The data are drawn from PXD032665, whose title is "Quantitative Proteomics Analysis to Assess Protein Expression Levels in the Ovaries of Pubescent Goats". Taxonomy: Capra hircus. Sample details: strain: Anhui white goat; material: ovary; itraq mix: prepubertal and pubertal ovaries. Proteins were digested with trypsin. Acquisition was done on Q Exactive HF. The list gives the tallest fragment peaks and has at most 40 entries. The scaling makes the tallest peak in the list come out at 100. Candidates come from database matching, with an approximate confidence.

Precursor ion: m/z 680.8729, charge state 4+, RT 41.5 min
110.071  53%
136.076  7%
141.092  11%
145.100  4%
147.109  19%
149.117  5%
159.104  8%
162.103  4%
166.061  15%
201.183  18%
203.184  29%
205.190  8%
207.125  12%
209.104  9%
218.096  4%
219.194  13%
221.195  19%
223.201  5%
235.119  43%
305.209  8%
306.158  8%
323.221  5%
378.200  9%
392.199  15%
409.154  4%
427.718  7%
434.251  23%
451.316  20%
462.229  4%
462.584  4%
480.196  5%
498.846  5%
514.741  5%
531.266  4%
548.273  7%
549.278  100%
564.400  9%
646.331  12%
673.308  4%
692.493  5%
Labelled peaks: 110.071: imm H | 136.076: imm Y | 209.104: int. HA | 235.119: int. PH | 305.209: whole tag | 392.199: b4 2+ | 409.154: int. AC[Propionamide]Y | 427.718: b5 2+ | 434.251: b1 | 451.316: y1 | 498.846: y3 2+ | 514.741: b6 2+ | 531.266: b2-H2O | 549.278: b2 | 564.400: y2 | 646.331: b3 | 673.308: b9-H2O 2+
Top hit: [iTRAQ8plex]-EDPHAC[Propionamide]YATVFDK[iTRAQ8plex]LK[iTRAQ8plex]
P(correct): 0.85
Elemental formula: C102[13C]21H194N29[15N]3O34S
Monoisotopic mass: 2719.4772 Da
Mass error: -5.4 ppm